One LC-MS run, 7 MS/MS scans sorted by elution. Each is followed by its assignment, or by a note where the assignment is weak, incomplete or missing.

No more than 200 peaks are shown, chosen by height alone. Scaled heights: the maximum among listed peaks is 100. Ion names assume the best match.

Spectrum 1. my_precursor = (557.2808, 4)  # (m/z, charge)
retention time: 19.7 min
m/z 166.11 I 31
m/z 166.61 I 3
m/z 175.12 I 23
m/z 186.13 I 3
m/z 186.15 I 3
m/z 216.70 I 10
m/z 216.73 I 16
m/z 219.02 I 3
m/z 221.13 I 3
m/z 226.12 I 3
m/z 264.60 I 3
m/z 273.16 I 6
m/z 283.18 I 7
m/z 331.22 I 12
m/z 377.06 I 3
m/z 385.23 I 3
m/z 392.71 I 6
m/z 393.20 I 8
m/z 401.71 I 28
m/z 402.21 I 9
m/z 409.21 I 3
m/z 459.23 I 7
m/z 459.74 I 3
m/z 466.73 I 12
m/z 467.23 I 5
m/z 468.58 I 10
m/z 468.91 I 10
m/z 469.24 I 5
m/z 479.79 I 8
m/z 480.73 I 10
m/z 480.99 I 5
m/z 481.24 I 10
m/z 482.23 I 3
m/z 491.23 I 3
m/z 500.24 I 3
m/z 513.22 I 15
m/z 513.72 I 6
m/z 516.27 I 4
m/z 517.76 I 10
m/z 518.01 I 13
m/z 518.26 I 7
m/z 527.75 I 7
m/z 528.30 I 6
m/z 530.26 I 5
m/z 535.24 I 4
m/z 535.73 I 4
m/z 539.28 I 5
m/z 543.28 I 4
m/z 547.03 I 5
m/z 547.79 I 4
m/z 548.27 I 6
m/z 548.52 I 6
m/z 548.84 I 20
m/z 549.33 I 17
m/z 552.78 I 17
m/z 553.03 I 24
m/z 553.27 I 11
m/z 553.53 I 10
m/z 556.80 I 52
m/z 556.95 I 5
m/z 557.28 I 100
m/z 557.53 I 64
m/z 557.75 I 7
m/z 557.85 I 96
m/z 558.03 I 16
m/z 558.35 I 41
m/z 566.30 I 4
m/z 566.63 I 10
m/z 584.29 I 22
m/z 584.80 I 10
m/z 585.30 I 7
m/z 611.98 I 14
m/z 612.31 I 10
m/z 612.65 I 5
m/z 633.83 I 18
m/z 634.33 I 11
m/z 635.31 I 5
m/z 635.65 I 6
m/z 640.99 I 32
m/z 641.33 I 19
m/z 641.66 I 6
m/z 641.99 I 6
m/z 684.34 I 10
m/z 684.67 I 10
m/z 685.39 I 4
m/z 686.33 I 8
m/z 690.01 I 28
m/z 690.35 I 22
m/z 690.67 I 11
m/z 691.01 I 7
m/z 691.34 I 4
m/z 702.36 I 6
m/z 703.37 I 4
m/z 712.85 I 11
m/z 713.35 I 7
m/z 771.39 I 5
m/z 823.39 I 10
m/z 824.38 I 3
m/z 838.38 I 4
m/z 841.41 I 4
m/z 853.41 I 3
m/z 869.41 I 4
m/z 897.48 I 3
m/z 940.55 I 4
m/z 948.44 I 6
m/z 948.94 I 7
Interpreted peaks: y1 = 175.12 | y2 = 331.22 | y2++ = 166.11 | y4++ = 273.16 | y6++ = 401.71 | y7++ = 459.23 | y8++ = 527.75 | y9++ = 584.29 | y10++ = 633.83 | y11++ = 702.36 | y11+++ = 468.58 | y13+++ = 566.30 | y14+++ = 611.98 | y15+++ = 640.99 | y15++++ = 480.99 | y16+++ = 690.01 | y16++++ = 517.76 | b6 = 686.33 | b7 = 823.39 | b8++ = 480.73 | b9++ = 530.26 | b12++ = 712.85 | b14++ = 841.41 | b16++ = 948.44 | y6-H2O++ = 392.71 | y6-NH3++ = 393.20 | precursor-H2O++++ = 552.78 | precursor-NH3++++ = 553.03 | precursor++++ = 557.28 | y2++ M+1 = 166.61 | y7++ M+1 = 459.74 | y11+++ M+1 = 468.91 | y11+++ M+2 = 469.24 | y16++++ M+1 = 518.01 | y16++++ M+2 = 518.26 | precursor-NH3++++ M+1 = 553.27 | precursor-NH3++++ M+2 = 553.53 | y9++ M+1 = 584.80 | y9++ M+2 = 585.30 | y14+++ M+1 = 612.31 | y14+++ M+2 = 612.65 | y10++ M+1 = 634.33 | y15+++ M+1 = 641.33 | y15+++ M+2 = 641.66 | y16+++ M+1 = 690.35 | b12++ M+1 = 713.35 | b16++ M+1 = 948.94
First choice: GTFSHRHHVLHDQEVDRR
Confidence in the match: almost certain, 99%

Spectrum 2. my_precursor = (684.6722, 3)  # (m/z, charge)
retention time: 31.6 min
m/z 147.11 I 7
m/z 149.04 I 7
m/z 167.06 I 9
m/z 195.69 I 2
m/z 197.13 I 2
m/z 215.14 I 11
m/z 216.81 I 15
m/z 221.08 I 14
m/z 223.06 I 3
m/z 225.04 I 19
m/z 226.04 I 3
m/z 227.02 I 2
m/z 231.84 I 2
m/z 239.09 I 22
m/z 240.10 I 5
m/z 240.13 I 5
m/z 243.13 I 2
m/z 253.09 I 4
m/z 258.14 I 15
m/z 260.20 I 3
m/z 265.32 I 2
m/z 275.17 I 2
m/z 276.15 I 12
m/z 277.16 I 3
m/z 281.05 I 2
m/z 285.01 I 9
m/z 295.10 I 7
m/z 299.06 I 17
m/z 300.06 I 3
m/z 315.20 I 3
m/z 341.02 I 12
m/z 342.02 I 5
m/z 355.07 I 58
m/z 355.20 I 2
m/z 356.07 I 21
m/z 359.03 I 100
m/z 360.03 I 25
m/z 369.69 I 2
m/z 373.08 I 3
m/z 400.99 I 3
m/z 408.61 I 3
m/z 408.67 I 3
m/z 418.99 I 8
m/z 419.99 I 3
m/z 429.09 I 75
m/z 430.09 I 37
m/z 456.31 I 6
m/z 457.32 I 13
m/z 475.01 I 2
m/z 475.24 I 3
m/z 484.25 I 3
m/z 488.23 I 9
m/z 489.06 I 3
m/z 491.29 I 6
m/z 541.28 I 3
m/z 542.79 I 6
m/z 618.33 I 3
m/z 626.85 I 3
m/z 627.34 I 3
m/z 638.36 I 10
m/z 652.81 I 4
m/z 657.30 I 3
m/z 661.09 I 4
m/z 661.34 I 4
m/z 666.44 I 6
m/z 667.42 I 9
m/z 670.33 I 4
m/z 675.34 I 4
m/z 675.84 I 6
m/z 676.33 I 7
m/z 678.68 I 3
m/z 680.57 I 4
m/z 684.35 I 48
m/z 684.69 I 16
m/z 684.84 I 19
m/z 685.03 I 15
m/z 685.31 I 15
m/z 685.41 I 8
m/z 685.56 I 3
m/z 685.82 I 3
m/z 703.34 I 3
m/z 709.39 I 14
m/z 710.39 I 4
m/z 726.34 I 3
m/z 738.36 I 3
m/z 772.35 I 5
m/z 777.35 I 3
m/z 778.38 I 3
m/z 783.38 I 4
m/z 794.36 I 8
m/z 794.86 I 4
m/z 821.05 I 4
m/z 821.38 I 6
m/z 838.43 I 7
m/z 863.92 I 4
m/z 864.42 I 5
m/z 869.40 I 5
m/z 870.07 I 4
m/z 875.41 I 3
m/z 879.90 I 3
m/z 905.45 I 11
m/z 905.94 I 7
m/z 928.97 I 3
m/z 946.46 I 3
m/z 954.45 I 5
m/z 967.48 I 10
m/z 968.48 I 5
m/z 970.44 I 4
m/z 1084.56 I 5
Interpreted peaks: y1 = 147.11 | y2 = 276.15 | y4 = 488.23 | y6++ = 369.69 | y8 = 954.45 | y12++ = 676.33 | y16++ = 905.45 | b2 = 243.13 | b13++ = 726.34 | y2-H2O = 258.14 | a2 = 215.14 | y2 M+1 = 277.16
First choice: EISQSRNPSVSEHLPDEK
Confidence in the match: highly likely, 90%

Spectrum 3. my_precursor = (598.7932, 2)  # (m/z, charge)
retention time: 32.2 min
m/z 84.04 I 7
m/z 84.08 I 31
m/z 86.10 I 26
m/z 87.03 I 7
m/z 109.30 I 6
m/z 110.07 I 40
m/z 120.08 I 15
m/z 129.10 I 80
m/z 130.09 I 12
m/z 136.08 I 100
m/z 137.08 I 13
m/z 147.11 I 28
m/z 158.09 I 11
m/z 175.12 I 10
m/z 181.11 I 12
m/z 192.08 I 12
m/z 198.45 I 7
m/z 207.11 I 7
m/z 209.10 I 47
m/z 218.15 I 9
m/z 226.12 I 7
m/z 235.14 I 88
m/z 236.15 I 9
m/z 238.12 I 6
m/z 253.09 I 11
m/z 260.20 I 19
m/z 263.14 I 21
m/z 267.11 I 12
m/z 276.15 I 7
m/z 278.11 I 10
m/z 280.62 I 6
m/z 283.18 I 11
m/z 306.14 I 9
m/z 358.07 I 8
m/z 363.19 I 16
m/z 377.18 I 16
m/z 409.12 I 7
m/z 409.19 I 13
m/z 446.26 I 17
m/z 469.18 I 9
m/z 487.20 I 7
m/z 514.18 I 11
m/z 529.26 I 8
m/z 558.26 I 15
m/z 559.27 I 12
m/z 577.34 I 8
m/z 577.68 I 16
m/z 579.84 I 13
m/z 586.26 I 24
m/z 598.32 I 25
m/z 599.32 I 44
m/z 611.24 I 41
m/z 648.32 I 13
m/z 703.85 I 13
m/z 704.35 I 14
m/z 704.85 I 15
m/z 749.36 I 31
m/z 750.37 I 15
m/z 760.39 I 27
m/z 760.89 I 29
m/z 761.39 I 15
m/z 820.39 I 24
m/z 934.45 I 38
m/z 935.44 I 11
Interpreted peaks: y1 = 147.11 | y2 = 260.20 | y4 = 446.26 | y6 = 648.32 | y7 = 749.36 | y8 = 820.39 | y9 = 934.45 | b2 = 263.14 | b3 = 377.18 | y1-H2O = 129.10 | y1-NH3 = 130.09 | a2 = 235.14 | immonium K-NH3 = 84.08 | immonium L/I = 86.10 | immonium Y = 136.08 | immonium Y M+1 = 137.08 | a2 M+1 = 236.15
First choice: VYNATSDADLK
Confidence in the match: almost certain, 99%

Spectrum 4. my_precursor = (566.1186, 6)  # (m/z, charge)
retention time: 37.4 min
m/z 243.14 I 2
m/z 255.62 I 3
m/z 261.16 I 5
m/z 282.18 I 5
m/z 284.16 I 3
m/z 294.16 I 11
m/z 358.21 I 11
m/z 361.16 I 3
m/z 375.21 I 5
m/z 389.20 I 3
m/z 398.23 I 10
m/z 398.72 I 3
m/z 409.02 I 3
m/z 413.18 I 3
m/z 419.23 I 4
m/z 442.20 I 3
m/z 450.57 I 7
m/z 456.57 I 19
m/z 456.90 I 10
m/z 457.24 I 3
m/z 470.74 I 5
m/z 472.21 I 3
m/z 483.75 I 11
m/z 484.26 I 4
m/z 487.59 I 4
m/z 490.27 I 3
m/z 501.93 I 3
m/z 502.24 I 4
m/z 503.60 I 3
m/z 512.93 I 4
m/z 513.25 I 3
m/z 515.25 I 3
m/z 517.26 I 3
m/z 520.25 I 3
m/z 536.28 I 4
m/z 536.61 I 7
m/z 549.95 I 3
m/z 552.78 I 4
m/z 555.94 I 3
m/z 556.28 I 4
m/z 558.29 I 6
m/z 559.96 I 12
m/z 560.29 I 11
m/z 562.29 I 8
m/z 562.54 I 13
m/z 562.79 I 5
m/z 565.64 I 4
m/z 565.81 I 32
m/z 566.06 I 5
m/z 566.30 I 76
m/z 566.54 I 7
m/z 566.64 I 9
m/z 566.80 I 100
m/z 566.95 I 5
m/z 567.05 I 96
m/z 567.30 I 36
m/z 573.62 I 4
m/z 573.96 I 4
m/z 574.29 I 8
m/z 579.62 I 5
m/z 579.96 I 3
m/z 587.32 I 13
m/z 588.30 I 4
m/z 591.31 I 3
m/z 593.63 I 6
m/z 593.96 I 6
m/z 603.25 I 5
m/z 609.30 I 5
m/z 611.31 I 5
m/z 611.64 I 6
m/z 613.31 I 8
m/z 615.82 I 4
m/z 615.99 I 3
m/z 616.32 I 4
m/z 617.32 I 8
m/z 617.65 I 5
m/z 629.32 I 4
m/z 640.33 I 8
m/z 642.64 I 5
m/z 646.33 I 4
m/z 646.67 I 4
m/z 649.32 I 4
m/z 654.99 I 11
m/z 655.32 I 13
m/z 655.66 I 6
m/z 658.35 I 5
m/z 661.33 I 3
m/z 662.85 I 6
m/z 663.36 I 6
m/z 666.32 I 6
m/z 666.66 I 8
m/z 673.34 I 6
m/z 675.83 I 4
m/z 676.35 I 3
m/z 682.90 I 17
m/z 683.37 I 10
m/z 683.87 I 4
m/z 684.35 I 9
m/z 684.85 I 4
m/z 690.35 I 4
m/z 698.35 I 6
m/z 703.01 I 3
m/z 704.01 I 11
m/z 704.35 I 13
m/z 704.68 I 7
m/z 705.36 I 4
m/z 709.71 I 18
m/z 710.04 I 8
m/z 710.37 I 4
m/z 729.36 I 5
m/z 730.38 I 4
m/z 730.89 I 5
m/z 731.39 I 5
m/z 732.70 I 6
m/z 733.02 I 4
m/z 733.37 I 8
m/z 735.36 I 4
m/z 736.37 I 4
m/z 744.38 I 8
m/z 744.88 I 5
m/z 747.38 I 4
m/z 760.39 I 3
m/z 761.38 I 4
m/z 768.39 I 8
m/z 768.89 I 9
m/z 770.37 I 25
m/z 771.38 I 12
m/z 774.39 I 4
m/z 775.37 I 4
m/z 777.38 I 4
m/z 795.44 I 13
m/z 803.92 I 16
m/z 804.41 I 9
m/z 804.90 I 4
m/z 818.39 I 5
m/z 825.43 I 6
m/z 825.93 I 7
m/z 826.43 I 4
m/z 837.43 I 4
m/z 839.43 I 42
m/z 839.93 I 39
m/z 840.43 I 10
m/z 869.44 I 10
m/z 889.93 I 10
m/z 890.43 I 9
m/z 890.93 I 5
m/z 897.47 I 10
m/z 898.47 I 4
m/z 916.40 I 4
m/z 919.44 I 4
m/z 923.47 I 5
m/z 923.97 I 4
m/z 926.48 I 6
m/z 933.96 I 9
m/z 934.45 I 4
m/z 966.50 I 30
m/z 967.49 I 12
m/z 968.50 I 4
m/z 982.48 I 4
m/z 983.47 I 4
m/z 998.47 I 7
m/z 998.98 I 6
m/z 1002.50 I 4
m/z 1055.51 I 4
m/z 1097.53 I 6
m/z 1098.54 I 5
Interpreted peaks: y2 = 261.16 | y3 = 358.21 | y7 = 770.37 | y8 = 869.44 | y9 = 966.50 | y9++ = 483.75 | y10 = 1097.53 | y11++ = 613.31 | b10++ = 490.27 | y6-NH3 = 666.32 | b3-H2O = 282.18 | b12-H2O++ = 558.29 | b14-NH3++ = 662.85 | b17-NH3++ = 777.38 | y7 M+1 = 771.38 | y10 M+1 = 1098.54
First choice: VSLASPNRGPPGAHGTAHQVTMQMPVSTSHPNK
Confidence in the match: highly likely, 90%

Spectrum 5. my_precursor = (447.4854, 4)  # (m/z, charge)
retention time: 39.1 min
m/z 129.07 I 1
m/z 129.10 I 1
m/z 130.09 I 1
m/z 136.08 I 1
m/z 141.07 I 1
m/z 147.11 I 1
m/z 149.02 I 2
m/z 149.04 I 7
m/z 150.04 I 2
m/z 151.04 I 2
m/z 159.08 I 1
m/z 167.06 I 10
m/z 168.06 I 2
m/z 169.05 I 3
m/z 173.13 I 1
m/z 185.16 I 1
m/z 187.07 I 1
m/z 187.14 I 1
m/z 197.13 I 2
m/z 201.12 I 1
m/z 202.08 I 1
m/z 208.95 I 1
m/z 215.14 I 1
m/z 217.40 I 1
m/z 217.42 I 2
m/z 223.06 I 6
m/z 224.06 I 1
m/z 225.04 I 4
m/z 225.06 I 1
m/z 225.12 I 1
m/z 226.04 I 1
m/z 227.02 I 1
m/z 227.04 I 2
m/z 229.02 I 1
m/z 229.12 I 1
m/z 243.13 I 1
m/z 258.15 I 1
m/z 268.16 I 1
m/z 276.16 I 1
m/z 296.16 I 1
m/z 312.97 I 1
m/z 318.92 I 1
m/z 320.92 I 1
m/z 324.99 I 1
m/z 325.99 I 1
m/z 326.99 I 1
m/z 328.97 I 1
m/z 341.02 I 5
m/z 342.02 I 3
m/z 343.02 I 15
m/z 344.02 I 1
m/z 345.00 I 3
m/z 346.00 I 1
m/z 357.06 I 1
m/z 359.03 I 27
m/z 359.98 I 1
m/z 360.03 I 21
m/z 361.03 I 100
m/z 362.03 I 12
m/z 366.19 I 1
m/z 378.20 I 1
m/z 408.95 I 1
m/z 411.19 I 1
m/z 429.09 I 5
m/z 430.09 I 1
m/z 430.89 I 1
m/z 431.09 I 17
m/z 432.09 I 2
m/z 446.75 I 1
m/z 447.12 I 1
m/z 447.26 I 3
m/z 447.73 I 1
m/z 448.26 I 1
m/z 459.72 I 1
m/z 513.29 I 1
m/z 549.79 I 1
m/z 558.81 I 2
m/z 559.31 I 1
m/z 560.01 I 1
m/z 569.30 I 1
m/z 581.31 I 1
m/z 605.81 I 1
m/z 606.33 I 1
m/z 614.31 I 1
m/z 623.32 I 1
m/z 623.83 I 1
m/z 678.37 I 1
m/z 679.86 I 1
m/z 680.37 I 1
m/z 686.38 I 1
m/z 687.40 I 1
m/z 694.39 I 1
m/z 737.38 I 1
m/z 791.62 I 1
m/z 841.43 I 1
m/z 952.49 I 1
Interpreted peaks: y1 = 147.11 | y2 = 276.16 | y9++ = 558.81 | y10++ = 623.32 | y11++ = 679.86 | y12++ = 737.38 | b2 = 243.13 | y1-H2O = 129.10 | y1-NH3 = 130.09 | y2-H2O = 258.15 | y9-H2O++ = 549.79 | y10-H2O++ = 614.31 | b2-H2O = 225.12 | b3-H2O = 296.16 | b4-H2O = 411.19 | a2 = 215.14 | y9++ M+1 = 559.31 | y10++ M+1 = 623.83 | y11++ M+1 = 680.37
First choice: ELADLEEENRALKEK
Confidence in the match: about even, 60%

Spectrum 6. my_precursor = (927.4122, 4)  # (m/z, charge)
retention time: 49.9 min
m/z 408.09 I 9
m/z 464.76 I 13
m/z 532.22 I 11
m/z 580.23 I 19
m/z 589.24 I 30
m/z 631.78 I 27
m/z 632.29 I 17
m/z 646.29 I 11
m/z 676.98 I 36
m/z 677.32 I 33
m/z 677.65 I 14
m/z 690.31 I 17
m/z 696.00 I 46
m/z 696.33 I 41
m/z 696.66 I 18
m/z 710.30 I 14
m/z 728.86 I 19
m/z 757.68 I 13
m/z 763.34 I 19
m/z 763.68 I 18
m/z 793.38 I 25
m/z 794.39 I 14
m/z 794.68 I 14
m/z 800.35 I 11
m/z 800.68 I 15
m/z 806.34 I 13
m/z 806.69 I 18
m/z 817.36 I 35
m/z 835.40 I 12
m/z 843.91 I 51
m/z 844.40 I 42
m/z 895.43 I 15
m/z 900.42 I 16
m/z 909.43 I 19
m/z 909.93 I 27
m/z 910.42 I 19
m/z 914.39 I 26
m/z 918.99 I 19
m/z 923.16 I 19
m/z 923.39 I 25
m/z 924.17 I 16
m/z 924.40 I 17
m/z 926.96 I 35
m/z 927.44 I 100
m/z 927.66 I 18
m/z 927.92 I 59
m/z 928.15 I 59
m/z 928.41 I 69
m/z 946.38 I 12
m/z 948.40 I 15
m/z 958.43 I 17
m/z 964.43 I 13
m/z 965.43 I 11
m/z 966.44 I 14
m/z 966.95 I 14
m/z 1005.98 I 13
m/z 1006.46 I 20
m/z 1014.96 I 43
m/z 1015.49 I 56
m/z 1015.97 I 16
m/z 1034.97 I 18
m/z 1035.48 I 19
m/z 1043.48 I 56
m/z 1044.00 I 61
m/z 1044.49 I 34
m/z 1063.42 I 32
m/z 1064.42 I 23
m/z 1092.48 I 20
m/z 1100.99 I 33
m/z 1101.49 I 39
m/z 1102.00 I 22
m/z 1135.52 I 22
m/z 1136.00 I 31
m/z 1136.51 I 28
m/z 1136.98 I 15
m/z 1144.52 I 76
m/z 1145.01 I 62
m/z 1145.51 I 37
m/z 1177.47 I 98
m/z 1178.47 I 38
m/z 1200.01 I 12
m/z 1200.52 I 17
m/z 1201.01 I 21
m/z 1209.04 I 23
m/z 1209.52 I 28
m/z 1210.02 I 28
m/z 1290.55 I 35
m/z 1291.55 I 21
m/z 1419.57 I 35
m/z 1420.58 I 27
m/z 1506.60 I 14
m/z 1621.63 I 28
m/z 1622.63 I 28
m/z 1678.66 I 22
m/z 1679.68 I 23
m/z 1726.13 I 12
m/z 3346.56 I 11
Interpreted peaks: y7++ = 464.76 | y12++ = 728.86 | y13++ = 793.38 | y14++ = 843.91 | y15++ = 909.43 | y16++ = 966.44 | y17++ = 1014.96 | y17+++ = 676.98 | y18++ = 1043.48 | y18+++ = 696.00 | y19++ = 1100.99 | y20++ = 1144.52 | y20+++ = 763.34 | y21++ = 1209.04 | y21+++ = 806.34 | b7 = 817.36 | b8 = 948.40 | b9 = 1063.42 | b9++ = 532.22 | b11 = 1177.47 | b11++ = 589.24 | b12 = 1290.55 | b13 = 1419.57 | b13++ = 710.30 | b14 = 1506.60 | b15 = 1621.63 | b16 = 1678.66 | y14-NH3++ = 835.40 | y15-H2O++ = 900.42 | y17-H2O++ = 1005.98 | y17-NH3++ = 1006.46 | y18-NH3++ = 1034.97 | y19-NH3++ = 1092.48 | y20-H2O++ = 1135.52 | y20-NH3++ = 1136.00 | y21-H2O++ = 1200.01 | b7-NH3 = 800.35 | b11-H2O++ = 580.23 | precursor-NH3++++ = 923.16 | y17+++ M+1 = 677.32 | y17+++ M+2 = 677.65 | y18+++ M+1 = 696.33 | y18+++ M+2 = 696.66 | y20+++ M+1 = 763.68 | y15++ M+1 = 909.93 | y16++ M+1 = 966.95 | b9 M+1 = 1064.42 | y19++ M+1 = 1101.49 | y19++ M+2 = 1102.00 | y20-NH3++ M+1 = 1136.51 | b11 M+1 = 1178.47 | b12 M+1 = 1291.55 | b13 M+1 = 1420.58 | b15 M+1 = 1622.63
First choice: TDEDRTVMDGGLESDGPNMTENGLEDESRPQRR
Confidence in the match: highly likely, 90%

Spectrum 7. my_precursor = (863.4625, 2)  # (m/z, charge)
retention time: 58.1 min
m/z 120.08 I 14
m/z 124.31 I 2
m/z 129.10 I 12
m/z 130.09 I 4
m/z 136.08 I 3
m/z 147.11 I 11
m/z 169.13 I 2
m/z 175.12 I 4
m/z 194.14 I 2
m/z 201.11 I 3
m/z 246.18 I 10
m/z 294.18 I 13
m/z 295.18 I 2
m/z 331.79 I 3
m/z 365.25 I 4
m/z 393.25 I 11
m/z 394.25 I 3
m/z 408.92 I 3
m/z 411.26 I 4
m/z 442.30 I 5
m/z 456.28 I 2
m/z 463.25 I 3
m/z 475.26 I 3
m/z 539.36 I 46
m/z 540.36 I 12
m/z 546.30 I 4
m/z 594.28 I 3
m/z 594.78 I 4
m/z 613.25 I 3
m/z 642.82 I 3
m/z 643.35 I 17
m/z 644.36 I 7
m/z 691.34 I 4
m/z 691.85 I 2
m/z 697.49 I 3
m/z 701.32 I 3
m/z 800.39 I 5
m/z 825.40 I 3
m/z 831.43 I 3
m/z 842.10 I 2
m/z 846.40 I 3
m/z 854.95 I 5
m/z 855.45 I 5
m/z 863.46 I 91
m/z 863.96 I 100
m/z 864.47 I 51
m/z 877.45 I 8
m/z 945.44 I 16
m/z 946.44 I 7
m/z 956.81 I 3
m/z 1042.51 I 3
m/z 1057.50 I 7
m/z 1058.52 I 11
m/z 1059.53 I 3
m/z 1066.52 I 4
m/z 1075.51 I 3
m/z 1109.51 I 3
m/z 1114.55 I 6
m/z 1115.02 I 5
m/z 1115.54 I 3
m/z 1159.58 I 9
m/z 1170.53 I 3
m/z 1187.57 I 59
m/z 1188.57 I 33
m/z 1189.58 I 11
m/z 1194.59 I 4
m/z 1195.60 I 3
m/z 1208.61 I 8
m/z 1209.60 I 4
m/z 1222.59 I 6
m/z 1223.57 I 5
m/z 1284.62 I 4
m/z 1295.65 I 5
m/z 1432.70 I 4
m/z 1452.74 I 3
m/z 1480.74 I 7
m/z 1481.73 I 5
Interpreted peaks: y1 = 147.11 | y2 = 246.18 | y4 = 442.30 | y5 = 539.36 | b8 = 945.44 | b9 = 1058.52 | b10 = 1187.57 | b10++ = 594.28 | b11 = 1284.62 | b11++ = 642.82 | b12++ = 691.34 | b13 = 1480.74 | y1-H2O = 129.10 | y1-NH3 = 130.09 | b10-NH3 = 1170.53 | a10 = 1159.58 | a13 = 1452.74 | precursor-NH3++ = 854.95 | precursor++ = 863.46 | PPV internal = 294.18 | PPVV internal = 393.25 | PPV internal M+1 = 295.18 | PPVV internal M+1 = 394.25 | y5 M+1 = 540.36 | b10++ M+1 = 594.78 | precursor-NH3++ M+1 = 855.45 | precursor++ M+1 = 863.96 | precursor++ M+2 = 864.47 | b8 M+1 = 946.44 | b9 M+1 = 1059.53 | b10 M+1 = 1188.57 | b10 M+2 = 1189.58 | b13 M+1 = 1481.73
First choice: RWIGSETDLEPPVVK
Confidence in the match: almost certain, 99%
Likely interfering peptide: SENRVDVTSSFPMTETVHHSPAYSFPAATQR (4+), giving y1 = 175.12 | y5 = 546.30 | y6 = 643.35 | b6 = 701.32 | b7 = 800.39 | y8 = 877.45 | y11 = 1208.61 | y13 = 1432.70

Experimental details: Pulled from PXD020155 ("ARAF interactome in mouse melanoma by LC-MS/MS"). The biological source of the sample is Mus musculus. Sample conditions: strain: NRAS-mutated mouse melanoma cells; material: cultured melanoma cells; medium: HAM F-12 with 10% fetal bovine serum; extract: anti-ARAF immunoprecipitation, on-bead tryptic digest. Proteins were cut into peptides with trypsin. Fragmentation by HCD; spectra measured on Q Exactive HF-X.